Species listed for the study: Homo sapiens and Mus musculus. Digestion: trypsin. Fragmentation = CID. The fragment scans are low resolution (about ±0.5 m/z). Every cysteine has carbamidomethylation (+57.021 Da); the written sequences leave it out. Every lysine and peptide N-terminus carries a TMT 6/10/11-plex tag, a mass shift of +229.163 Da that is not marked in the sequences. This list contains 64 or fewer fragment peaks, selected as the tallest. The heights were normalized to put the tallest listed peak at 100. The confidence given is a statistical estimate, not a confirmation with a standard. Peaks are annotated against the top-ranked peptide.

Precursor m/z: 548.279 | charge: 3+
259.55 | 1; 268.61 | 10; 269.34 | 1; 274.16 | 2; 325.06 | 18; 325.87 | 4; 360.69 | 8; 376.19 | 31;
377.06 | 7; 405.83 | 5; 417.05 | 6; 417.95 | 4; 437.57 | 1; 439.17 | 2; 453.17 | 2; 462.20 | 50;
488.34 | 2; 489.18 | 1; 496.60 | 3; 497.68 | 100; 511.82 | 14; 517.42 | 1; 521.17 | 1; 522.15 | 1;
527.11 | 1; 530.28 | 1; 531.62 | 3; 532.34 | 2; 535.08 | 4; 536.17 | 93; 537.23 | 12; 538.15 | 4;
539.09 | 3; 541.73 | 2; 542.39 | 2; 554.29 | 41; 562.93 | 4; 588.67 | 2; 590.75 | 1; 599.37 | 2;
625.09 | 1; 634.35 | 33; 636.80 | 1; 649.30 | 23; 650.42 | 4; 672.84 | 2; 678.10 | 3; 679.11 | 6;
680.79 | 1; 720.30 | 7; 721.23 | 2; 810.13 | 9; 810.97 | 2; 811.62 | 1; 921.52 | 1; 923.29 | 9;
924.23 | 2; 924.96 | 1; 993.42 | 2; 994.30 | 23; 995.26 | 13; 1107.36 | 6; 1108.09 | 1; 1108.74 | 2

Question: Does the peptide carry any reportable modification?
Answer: None to report.

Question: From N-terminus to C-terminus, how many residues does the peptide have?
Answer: Peptide length = 9 residues.

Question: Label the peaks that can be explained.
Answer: 376.19 (y(1) +K), 536.17 (y(2) +C), 268.61 (y(2)^2), 649.30 (y(3) +L), 325.06 (y(3)^2), 720.30 (y(4) +A), 360.69 (y(4)^2), 417.05 (y(5)^2 +L), 810.13 (b(4)), 923.29 (b(5) +L), 462.20 (b(5)^2), 994.30 (b(6) +A), 497.68 (b(6)^2), 1107.36 (b(7) +L), 554.29 (b(7)^2), 634.35 (b(8)^2 +C), 377.06 (y(1) isotope), 537.23 (y(2) isotope), 650.42 (y(3) isotope), 721.23 (y(4) isotope), 810.97 (b(4) isotope), 924.23 (b(5) isotope), 995.26 (b(6) isotope)

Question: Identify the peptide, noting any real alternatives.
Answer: MCCELALCK
Confidence: 99%

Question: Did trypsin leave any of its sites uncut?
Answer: No site was missed.

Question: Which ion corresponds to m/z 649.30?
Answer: The peak at m/z 649.30 belongs to y(3), i.e. the last 3 residues (LCK), charge 1+.